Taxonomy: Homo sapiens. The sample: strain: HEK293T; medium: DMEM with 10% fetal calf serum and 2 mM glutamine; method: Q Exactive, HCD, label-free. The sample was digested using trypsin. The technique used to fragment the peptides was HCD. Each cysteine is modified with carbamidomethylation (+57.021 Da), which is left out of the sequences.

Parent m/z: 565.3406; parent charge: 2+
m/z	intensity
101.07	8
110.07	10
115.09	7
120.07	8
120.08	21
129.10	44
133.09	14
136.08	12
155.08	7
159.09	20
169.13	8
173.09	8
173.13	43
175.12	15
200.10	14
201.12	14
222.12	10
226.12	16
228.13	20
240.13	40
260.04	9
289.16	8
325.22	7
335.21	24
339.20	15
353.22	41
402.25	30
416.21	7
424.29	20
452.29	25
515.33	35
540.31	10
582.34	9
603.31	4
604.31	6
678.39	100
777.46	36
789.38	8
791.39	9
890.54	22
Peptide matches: {"[Gln->pyro-Glu]-QKLVYILNR": "firm"}
Explained intensity: 59%
Bonds covered: 7 of 8
Order taken from the database: Q1-K2
Identified fragments: y1+ at 175.12, y2+ at 289.16, y3+ at 402.25, y4+ at 515.33, y5+ at 678.39, y6+ at 777.46, y7+ at 890.54, b2+ at 240.13, b3+ at 353.22, b4+ at 452.29, b2-H2O+ at 222.12, b3-H2O+ at 335.21, a3+ at 325.22, a4+ at 424.29, int. LN at 228.13, immonium Q at 101.07, immonium Y at 136.08